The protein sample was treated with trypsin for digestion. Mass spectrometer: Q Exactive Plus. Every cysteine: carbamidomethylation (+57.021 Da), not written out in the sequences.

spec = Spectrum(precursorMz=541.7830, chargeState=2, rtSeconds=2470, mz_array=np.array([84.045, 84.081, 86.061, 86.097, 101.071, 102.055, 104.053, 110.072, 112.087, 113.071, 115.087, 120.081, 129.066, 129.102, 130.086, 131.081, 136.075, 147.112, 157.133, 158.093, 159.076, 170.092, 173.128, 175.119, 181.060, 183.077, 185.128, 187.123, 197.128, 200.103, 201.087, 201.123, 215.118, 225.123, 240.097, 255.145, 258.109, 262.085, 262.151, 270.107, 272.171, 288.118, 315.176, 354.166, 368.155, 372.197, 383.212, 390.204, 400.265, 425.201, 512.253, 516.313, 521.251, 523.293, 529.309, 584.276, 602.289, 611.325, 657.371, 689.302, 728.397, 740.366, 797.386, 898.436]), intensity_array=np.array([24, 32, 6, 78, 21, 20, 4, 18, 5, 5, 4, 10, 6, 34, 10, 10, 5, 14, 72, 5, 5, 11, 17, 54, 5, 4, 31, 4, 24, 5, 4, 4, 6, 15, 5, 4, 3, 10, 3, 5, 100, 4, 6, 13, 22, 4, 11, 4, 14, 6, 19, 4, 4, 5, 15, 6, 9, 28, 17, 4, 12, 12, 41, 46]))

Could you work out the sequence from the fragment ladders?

From precursor m/z 541.7830 and charge 2+, the neutral mass comes to 1081.551 Da.

Beginning at water plus a proton (19.018), read the y ions from the C-terminus:
y1 175.119: +156.101 = R
y3 383.212: +208.093 = a gap consistent with A + H
y4 512.253: +129.041 = E
y5 611.325: +99.072 = V
y6 740.366: +129.041 = E
y7 797.386: +57.020 = G
y8 898.436: +101.050 = T
From the final y ion to the whole peptide (MH+): 184.12 = a gap consistent with A + L/I

These singly charged ions give only part of the sequence: <184.12>TGEVE<208.093>R.

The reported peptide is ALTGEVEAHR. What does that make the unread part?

Gap 184.12 -> AL (184.121)
Gap 208.093 -> AH (208.096)
Whole peptide: calculated 1081.552 Da, measured 1081.551.

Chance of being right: 99%
Ion assignments: [(84.05, "imm E-H2O"), (86.10, "imm L/I"), (102.06, "imm E"), (110.07, "imm H"), (112.09, "imm R-NH3"), (131.08, "internal-TG-CO"), (157.13, "a2"), (158.09, "y1-NH3"), (159.08, "internal-TG"), (175.12, "y1"), (183.08, "internal-EA-H2O"), (185.13, "b2"), (201.09, "internal-EA"), (270.11, "internal-TGE-H2O"), (288.12, "internal-TGE"), (383.21, "y3"), (512.25, "y4"), (611.33, "y5"), (740.37, "y6"), (797.39, "y7"), (898.44, "y8")]